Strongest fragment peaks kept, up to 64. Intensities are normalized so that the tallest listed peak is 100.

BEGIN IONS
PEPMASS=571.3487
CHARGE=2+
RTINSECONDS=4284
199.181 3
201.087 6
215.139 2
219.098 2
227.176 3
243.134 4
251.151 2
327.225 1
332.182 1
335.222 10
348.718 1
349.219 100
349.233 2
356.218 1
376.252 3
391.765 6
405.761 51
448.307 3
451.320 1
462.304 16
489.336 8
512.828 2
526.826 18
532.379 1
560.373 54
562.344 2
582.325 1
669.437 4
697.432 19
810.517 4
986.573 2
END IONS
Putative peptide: (+304.21)-ALAHLLEA (0.99)
Chemical formula: C46[13C]7H89N11[15N]2O14 | Matched intensity: 91% | Protein's organism: Mus musculus | Cleavage: one end was not made by the enzyme | Order not shown by the fragments: none
Fragment annotation:
349.22,b4^2+
560.37,b3
405.76,b5^2+
697.43,b4
526.83,b7^2+
462.30,b6^2+
489.34,b2
201.09,y2-H2O
669.44,a4
243.13,int. LE
810.52,b5
376.25,b1
199.18,int. LL-CO
227.18,int. LL
215.14,int. LE-CO
562.34,precursor-H2O^2+
251.15,int. HL
219.10,y2
582.33,y5
332.18,y3
532.38,a3
356.22,int. LLE

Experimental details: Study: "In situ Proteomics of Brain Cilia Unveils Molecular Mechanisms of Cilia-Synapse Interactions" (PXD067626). Sample organism: Mus musculus. Experimental condition: extract: streptavidin-enriched biotinylated proteins; fraction: fraction 6. Protease used: trypsin. Acquired with HCD fragmentation.